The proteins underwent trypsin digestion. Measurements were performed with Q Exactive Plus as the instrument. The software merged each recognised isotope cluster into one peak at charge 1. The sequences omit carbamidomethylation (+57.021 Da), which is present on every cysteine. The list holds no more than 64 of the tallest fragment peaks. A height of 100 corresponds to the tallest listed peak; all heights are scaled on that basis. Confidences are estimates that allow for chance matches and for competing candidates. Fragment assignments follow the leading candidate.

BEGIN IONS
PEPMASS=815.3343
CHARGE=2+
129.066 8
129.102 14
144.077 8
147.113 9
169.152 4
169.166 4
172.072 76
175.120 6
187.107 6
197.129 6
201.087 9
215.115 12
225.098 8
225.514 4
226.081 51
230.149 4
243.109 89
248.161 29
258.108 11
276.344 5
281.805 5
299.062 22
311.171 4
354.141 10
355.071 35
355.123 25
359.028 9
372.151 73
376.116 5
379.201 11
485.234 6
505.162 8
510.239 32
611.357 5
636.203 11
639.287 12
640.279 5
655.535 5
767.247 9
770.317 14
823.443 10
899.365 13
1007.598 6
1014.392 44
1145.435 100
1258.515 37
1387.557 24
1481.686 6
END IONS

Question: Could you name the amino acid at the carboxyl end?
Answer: K, that is, lysine.

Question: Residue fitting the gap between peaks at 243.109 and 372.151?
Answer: The gap equals 129.042 and corresponds to glutamate (E), which has a residue mass of 129.043.

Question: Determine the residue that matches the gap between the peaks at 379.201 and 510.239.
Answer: For a gap of 131.038, the match is methionine (M), with residue mass 131.040.

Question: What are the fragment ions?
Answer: 147.113: y1, 248.161: y2, 379.201: y3, 510.239: y4, 639.287: y5, 770.317: y6, 899.365: y7, 1014.392: y8, 1145.435: y9, 1258.515: y10, 1387.557: y11, 172.072: b2, 243.109: b3, 372.151: b4, 485.234: b5, 129.102: y1-H2O, 230.149: y2-H2O, 225.098: b3-H2O, 226.081: b3-NH3, 354.141: b4-H2O, 355.123: b4-NH3, 144.077: a2, 215.115: a3, 129.066: internal GA, 201.087: internal AE, 258.108: internal GAE, 376.116: internal MDE, 505.162: internal DEME

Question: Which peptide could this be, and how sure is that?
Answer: NGAEIMDEMEMMTK (99%)

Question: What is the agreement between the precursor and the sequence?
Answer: The calculated value is m/z 815.3350, and the resulting error is -0.9 ppm.

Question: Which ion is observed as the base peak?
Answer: m/z 1145.435 is identified as y9, representing the last 9 residues (MDEMEMMTK), charge 1+.

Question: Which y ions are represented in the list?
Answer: y1, y2, y3, y4, y5, y6, y7, y8, y9, y10 and y11.

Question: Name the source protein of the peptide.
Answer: Transcriptional regulator, PadR family (NVIE_014100, A0A060HG92), residues 15 to 28.